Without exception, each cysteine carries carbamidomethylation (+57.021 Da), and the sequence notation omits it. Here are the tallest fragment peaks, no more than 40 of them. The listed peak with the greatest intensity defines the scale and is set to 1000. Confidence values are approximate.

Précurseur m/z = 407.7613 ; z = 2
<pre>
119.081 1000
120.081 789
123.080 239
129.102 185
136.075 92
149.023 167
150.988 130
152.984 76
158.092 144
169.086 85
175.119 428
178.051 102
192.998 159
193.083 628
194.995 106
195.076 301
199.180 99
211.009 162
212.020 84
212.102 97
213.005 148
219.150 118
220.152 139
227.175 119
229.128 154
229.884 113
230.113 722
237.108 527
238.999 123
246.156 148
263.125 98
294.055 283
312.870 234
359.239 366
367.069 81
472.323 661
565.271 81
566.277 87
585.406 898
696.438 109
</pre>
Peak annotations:
175.12 y1
246.16 y2
359.24 y3
472.32 y4
585.41 y5
230.11 b2
158.09 y1-NH3
229.13 y2-NH3
696.44 y6-NH3
212.10 b2-H2O
Match: TQILLAR
Est. probability: 0.99
Other contenders: -
Molecular formula: C36H67N11O10
Calculated monoisotopic mass: 813.5072 Da
Bond coverage: 5 of 6
Protein: Magnesium-chelatase subunit ChlD (chlD, O07345)
Organism: Synechococcus elongatus
Measured neutral mass: 813.508 Da
Stretches of unproven order: T1-Q2

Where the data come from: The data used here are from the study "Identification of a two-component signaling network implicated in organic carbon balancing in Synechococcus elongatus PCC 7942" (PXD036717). The sample under study is from Synechococcus elongatus PCC 7942 = FACHB-805. The sample: strain: PCC 7942; material: cells; genotype: sucrose export strain (CscB-SPS); extract: streptavidin-enriched biotinylated proteins; comparison: ManS-APEX2 bait versus parent strain without fusion. Proteolytic enzyme: trypsin. The peptides were measured on Q Exactive. Multiply charged fragments may be listed at their singly charged m/z, since the data were charge-deconvoluted.